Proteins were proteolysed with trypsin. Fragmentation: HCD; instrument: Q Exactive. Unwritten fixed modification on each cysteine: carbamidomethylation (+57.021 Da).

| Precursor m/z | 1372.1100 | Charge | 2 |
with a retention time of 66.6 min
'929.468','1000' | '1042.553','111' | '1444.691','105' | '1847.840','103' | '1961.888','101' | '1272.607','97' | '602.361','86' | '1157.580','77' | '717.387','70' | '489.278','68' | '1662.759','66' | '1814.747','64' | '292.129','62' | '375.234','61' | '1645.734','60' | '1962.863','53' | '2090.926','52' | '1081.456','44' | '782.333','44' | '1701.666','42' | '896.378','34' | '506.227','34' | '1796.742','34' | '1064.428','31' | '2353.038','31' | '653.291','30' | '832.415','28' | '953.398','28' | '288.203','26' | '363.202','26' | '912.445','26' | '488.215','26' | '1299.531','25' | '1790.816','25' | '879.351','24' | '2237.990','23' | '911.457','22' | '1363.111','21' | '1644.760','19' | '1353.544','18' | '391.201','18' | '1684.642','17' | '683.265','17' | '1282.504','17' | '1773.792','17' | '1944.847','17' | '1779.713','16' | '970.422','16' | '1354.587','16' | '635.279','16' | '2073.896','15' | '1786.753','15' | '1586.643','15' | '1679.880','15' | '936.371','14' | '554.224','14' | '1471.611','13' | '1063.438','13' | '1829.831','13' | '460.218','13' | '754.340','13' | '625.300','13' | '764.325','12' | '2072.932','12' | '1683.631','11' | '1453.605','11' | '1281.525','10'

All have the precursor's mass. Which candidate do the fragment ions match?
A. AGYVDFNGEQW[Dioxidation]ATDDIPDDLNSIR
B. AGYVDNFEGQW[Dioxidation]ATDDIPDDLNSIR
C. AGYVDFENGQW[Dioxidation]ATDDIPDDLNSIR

(C)
The b and y ion matches total 27 for A, 27 for B and 31 for C.

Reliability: 90%
Labelled peaks: 288.20 y2; 292.13 b3; 363.20 a4; 375.23 y3; 391.20 b4; 488.22 b5-H2O; 489.28 y4; 506.23 b5; 602.36 y5; 625.30 a6; 635.28 b6-H2O; 653.29 b6; 717.39 y6; 754.34 a7; 764.33 b7-H2O; 782.33 b7; 832.42 y7; 879.35 b8-NH3; 896.38 b8; 911.46 y8-H2O; 912.45 y8-NH3; 929.47 y8; 936.37 b9-NH3; 953.40 b9; 1042.55 y9; 1063.44 b10-H2O; 1064.43 b10-NH3; 1081.46 b10; 1157.58 y10; 1272.61 y11; 1281.53 b11-H2O; 1282.50 b11-NH3; 1299.53 b11; 1353.54 b12-NH3; 1363.11 parent-H2O 2+; 1444.69 y13; 1453.61 b13-H2O; 1471.61 b13; 1586.64 b14; 1644.76 y14-H2O; 1645.73 y14-NH3; 1662.76 y14; 1684.64 b15-NH3; 1701.67 b15; 1773.79 y15-NH3; 1786.75 a16; 1790.82 y15; 1796.74 b16-H2O; 1814.75 b16; 1829.83 y16-H2O; 1847.84 y16; 1944.85 y17-NH3; 1961.89 y17; 2072.93 y18-H2O; 2073.90 y18-NH3; 2090.93 y18; 2237.99 y19; 2353.04 y20